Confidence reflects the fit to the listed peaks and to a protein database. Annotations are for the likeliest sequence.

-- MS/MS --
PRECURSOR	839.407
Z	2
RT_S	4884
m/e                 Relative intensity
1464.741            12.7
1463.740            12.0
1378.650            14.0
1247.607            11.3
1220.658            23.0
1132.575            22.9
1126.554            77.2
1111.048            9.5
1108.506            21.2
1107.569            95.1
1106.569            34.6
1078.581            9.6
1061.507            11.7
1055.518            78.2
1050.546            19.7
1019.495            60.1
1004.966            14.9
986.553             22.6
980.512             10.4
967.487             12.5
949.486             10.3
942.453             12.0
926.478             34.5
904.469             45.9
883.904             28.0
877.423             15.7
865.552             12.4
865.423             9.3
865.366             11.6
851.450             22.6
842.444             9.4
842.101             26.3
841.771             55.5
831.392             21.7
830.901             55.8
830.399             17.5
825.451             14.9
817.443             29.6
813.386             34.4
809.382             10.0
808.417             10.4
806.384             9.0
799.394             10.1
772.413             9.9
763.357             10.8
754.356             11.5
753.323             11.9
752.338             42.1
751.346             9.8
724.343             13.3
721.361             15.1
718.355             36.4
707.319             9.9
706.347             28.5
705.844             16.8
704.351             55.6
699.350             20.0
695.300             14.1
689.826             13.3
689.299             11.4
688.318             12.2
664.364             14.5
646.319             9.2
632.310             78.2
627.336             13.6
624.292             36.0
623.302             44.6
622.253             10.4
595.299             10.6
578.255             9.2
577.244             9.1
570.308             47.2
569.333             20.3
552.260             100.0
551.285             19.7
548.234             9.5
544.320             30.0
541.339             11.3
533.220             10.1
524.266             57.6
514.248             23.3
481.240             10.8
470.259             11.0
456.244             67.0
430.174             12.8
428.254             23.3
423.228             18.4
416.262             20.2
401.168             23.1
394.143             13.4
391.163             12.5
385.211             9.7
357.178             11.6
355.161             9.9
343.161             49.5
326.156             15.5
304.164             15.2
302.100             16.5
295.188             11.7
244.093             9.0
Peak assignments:
- y3, 423.228
- y4, 570.308
- y5, 699.350
- y6, 813.386
- y7, 926.478
- y8, 1055.518
- y9, 1126.554
- y10^2+, 632.310
- y11^2+, 705.844
- b5, 552.260
- b6, 623.302
- b7, 752.338
- b8, 865.423
- b10, 1108.506
- a5, 524.266
- a6, 595.299
- a7, 724.343
- precursor-18^2+, 830.399
- precursor-17^2+, 830.901
- int GVF, 304.164
- int ELN, 357.178
- int NEF, 391.163
- y11^2+ iso1, 706.347
Possible sequences:
1. (pyro)-EGVFHAELNEFFTR: 0.65

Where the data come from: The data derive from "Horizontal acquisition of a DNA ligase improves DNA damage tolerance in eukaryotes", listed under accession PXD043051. Taxonomy: Adineta vaga. Recorded for this sample: material: whole animal soluble protein extract. Proteins were proteolysed with trypsin. Tandem mass spectra were obtained on timsTOF Pro.